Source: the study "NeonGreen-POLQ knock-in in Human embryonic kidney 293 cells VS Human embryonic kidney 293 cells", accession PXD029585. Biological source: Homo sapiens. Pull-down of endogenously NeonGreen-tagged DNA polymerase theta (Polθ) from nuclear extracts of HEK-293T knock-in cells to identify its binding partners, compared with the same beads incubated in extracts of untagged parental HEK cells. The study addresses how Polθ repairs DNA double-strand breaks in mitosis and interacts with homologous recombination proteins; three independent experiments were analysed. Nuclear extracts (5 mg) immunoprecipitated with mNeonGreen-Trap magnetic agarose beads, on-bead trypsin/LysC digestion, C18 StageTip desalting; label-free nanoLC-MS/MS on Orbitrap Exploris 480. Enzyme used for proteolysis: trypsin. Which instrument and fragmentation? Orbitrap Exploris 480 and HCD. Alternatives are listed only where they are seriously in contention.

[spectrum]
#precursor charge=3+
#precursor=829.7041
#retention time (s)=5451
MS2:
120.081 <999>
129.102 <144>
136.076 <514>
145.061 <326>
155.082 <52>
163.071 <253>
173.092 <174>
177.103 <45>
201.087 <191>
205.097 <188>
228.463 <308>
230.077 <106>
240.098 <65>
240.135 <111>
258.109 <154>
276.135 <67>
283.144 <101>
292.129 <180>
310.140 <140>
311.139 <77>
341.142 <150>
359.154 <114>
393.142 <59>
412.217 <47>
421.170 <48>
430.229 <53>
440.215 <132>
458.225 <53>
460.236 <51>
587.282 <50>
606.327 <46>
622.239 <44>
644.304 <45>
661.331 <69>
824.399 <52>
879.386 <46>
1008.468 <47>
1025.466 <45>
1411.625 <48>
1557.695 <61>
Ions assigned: y2+ (163.071), y3+ (310.140), b2+ (201.087), b3+ (258.109), b4+ (359.154), b5+ (458.225), y2-H2O+ (145.061), y3-H2O+ (292.129), b3-H2O+ (240.098), b4-H2O+ (341.142), b5-H2O+ (440.215), b6-H2O+ (587.282), a2+ (173.092), a5+ (430.229), FG-CO internal (177.103), FG internal (205.097), FQ internal (276.135), YF-CO internal (283.144), YF internal (311.139), QEY internal (421.170), immonium F (120.081), immonium Y (136.076)
Proposed sequence: AEGTVFTEEDFQKFQQEYFGS (confidence 0.90)
Chemical formula: C113H155N25O39 | Calculated mass: 2486.0914 Da | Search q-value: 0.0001 | From protein: Active regulator of SIRT1 (RPS19BP1, Q86WX3) | Taxon: Homo sapiens | Order not shown by the fragments: A1-E2, F6-Y18, G20-S21